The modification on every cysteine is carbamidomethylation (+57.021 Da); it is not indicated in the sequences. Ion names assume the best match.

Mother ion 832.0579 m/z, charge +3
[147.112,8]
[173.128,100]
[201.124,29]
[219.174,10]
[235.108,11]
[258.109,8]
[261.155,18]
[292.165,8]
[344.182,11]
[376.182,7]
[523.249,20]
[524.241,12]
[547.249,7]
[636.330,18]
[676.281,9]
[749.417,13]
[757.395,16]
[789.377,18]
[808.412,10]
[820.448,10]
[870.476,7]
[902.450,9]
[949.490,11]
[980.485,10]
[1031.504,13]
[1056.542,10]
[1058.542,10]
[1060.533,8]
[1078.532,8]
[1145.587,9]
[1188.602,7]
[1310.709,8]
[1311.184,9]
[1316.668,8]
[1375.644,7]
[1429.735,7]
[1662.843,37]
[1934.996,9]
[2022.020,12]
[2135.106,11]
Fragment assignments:
* 547.25 = y4+
* 676.28 = y5+
* 789.38 = y6+
* 902.45 = y7+
* 1031.50 = y8+
* 1375.64 = y11+
* 235.11 = a2+
Candidate: DFSALESQLQDTQELLQ[Deamidated]EENR, probability 85% or something else, probability 15%
Modifications: deamidation on Q17
Chemical formula: C104H164N28O43
Calculated monoisotopic mass: 2493.1507 Da
Explained intensity: 14%
Cleavages seen: 6 of 20
Protein: Myosin-9 (MYH9, P35579)
Residues: 1302-1322
Taxon: Homo sapiens
Precursor neutral mass: 2493.152 Da

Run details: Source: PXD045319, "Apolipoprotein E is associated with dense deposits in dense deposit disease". Sample source (organism): Homo sapiens. Sample details: material: laser-microdissected glomeruli (FFPE kidney biopsy); clinical group: C3 glomerulonephritis. Proteins were proteolysed with trypsin.